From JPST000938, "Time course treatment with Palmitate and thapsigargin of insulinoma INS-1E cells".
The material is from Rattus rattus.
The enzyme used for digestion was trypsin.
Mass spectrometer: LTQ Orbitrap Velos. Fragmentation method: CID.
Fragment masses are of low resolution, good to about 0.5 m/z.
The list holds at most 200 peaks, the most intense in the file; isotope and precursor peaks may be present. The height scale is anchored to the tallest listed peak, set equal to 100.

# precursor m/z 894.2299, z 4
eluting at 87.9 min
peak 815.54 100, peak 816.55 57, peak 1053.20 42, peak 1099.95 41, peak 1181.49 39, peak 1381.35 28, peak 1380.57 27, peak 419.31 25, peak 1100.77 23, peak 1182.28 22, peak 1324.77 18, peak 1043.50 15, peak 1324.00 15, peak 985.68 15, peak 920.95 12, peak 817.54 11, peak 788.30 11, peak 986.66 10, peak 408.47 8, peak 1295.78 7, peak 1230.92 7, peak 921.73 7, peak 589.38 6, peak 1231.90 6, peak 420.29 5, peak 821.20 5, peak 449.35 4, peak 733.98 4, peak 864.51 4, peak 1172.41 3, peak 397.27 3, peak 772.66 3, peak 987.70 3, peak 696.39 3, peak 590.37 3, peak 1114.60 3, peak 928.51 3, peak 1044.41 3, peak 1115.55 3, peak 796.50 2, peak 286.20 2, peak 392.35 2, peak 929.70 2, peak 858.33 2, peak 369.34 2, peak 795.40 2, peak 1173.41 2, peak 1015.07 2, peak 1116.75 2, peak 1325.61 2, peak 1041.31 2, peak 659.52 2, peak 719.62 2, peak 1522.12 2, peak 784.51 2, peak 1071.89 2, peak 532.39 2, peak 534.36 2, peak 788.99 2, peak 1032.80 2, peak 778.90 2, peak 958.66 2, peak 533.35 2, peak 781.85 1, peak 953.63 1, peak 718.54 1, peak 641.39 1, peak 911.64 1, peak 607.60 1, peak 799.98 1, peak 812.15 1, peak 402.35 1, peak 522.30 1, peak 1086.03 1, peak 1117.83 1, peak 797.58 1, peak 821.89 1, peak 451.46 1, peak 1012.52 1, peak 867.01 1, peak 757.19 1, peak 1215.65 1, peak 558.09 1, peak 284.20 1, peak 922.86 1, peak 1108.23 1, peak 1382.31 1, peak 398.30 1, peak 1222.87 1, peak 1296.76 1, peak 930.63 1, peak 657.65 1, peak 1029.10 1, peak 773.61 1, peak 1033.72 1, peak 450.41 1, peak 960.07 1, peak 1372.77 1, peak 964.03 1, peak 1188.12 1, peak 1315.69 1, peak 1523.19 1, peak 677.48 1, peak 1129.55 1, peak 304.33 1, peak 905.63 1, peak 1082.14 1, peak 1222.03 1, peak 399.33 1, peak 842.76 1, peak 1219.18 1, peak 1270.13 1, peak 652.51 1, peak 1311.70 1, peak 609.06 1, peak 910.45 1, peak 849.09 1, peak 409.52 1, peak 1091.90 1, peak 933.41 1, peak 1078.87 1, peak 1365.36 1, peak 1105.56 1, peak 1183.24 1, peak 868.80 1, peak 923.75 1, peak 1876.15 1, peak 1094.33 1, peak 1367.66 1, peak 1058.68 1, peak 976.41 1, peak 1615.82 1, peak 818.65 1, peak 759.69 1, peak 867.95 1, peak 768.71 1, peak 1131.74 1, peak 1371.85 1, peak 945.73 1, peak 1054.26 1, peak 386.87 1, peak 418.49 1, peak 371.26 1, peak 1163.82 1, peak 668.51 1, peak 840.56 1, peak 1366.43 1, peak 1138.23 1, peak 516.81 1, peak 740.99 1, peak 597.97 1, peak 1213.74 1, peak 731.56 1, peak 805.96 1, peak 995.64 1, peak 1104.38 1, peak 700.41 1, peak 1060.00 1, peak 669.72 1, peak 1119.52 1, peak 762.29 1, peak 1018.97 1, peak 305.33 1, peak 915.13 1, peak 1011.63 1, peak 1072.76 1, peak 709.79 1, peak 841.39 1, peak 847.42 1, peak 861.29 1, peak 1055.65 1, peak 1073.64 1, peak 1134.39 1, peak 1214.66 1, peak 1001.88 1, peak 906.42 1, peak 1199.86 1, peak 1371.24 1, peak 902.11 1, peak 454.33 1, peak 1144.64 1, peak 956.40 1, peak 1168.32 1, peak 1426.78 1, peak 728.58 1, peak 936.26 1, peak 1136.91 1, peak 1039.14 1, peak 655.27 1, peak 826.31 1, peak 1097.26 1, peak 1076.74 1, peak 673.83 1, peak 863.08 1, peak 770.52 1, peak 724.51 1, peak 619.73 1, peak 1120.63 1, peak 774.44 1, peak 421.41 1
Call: [+304.2054]-GPVTIPYPLFQSHVEDLYVEGLPEGIPFR (very high, 99%)
PTMs: an iTRAQ 8-plex tag on the N-terminus; Formula: C162[13C]7H253N38[15N]O46; Calculated monoisotopic mass: 3572.8862 Da; Precursor mass error: +1.2 ppm; Matched intensity: 48%; Backbone bonds with an ion: 10 of 28; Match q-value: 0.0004; Measured neutral mass: 3572.890 Da; Order not shown by the fragments: G1-I5, P6-V14, E15-D16, E20-G21, P23-E24, G25-I26, P27-R29
Assignments: y7^2 at 408.47; y3 at 419.31; y3 iso1 at 420.29; y5 at 589.38; y5 iso1 at 590.37; b5 at 772.66; b5 iso1 at 773.61; y7 at 815.54; y7 iso1 at 816.55; b14^2 at 920.95; y8 at 928.51; b16^2 at 1043.50; b17^2 at 1099.95; y10 at 1114.60; b18-18^2 at 1172.41; b18^2 at 1181.49; b19^2 at 1230.92; b21^2 at 1324.00; b22^2 at 1380.57